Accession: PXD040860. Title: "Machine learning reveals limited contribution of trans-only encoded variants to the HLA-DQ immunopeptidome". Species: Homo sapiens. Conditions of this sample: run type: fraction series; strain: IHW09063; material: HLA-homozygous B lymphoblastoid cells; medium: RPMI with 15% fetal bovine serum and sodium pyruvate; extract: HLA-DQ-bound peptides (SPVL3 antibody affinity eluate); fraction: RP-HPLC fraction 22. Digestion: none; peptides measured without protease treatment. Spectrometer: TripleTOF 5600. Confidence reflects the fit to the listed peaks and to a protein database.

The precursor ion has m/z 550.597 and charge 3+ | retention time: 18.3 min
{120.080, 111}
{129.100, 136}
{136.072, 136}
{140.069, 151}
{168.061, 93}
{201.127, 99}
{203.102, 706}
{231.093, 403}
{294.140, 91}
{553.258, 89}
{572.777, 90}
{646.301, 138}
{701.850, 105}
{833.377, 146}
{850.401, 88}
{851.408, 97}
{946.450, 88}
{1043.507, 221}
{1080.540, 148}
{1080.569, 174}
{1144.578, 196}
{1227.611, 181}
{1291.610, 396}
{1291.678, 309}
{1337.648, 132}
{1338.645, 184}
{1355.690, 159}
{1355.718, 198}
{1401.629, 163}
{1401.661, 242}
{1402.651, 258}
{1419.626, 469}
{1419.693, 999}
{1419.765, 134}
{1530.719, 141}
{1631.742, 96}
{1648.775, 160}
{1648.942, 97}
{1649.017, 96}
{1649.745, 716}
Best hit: TEQFTAMRDLYM(+15.99)K, 85%
Chemical formula: C71H112N18O23S2
Calculated mass: 1648.7589 Da
Matched intensity: 66%
Bonds covered: 5 of 12
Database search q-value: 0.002
Stretches of unproven order: T1-E2, A6-Y11, M12-K13
Annotated peaks:
F immonium 120.080
y1-H2O 129.100
a2 203.102
b2 231.093
y2 294.140
y4-NH3 553.258
y9^2 572.777
y10^2 646.301
y11-NH3^2 701.850
y8 1043.507
y9-CH4SO 1080.540
y9 1144.578
y10-CH4SO 1227.611
y10 1291.610
b11-H2O 1338.645
y11-CH4SO 1355.690
y11-H2O 1401.661
y11-NH3 1402.651
y11 1419.693
y12-H2O 1530.719
parent 1649.745